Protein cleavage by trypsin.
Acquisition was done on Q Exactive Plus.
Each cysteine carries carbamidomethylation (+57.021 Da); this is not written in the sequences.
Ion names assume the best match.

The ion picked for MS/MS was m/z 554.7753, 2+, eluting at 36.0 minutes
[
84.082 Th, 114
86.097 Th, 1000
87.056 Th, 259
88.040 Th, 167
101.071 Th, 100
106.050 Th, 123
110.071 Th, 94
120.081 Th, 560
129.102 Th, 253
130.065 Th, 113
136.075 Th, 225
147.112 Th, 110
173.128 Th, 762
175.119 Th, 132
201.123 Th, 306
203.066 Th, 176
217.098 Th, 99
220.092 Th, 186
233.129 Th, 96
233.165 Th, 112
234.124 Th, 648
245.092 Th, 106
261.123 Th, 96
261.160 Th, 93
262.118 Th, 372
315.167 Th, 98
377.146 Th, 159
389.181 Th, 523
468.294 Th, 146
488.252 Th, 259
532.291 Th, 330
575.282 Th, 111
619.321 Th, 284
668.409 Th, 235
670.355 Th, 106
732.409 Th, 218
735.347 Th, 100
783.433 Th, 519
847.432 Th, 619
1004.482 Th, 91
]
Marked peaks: [(175.119, "y1 +R"), (532.291, "y4 +PLM(ox)"), (619.321, "y5 +S"), (732.409, "y6 +L"), (847.432, "y7 +D"), (262.118, "b2 +NF"), (377.146, "b3 +D"), (468.294, "y4-CH4SO"), (668.409, "y6-CH4SO"), (783.433, "y7-CH4SO"), (245.092, "b2-NH3"), (87.056, "a1"), (234.124, "a2"), (173.128, "int(LS-CO)"), (201.123, "int(LS)"), (86.097, "imm L/I"), (88.040, "imm D"), (120.081, "imm F")]
Interpretation: NFDLSPLM(ox)R 0.98
Mods: oxidation on M8
Chemical formula: C48H77N13O15S
Theoretical neutral mass: 1107.5383 Da
Error: -2.0 ppm
Intensity explained: 68%
Precursor neutral mass: 1107.536 Da